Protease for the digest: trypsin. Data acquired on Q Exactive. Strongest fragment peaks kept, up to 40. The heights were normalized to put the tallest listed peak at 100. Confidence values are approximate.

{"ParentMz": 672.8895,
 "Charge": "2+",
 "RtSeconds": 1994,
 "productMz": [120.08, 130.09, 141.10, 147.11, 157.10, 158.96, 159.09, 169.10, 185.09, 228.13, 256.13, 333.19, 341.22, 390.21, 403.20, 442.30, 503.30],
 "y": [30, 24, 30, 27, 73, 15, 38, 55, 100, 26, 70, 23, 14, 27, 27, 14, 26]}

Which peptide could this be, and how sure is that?
1. SPAFILNVLGWK | 0.99

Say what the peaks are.
- imm. F, 120.08
- y1-NH3, 130.09
- int(PA-CO), 141.10
- y1, 147.11
- a2, 157.10
- imm. W, 159.09
- int(PA), 169.10
- b2, 185.09
- a3, 228.13
- b3, 256.13
- y2, 333.19
- int(ILN), 341.22
- y3, 390.21
- b4, 403.20
- y4, 503.30